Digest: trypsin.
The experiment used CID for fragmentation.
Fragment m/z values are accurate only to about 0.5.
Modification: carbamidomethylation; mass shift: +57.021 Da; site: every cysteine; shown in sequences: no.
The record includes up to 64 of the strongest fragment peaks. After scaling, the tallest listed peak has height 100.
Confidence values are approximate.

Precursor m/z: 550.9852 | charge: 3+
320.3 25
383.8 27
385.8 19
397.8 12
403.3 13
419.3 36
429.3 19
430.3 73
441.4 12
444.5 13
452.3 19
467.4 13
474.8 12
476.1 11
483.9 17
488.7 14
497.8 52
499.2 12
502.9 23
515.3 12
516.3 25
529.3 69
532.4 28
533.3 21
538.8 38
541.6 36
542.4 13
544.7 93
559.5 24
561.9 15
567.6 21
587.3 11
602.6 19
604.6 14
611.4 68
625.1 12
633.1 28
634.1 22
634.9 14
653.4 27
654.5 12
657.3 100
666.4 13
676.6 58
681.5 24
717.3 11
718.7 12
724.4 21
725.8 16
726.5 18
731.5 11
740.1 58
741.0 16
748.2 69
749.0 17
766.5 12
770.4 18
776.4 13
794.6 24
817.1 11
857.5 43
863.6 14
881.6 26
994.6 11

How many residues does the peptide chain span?
Residues: 15.

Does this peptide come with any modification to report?
None.

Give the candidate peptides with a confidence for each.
{"KPVLQDISLQVPEGK": "99%"}

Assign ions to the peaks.
m/z 385.8: y7++
m/z 397.8: b7++
m/z 429.3: y8++
m/z 430.3: y4+
m/z 441.4: b8++
m/z 497.8: b9++
m/z 529.3: y5+
m/z 561.9: b10++
m/z 611.4: b11++
m/z 657.3: y6+
m/z 681.5: b6+
m/z 724.4: b13++
m/z 770.4: y7+
m/z 794.6: b7+
m/z 857.5: y8+
m/z 881.6: b8+
m/z 994.6: b9+

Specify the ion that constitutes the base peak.
The signal at m/z 657.3 is annotated y6+: the last 6 residues (QVPEGK), charge 1+.

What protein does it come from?
Manganese transport system ATP-binding protein MntB (mntB, O34338), residues 16 to 30.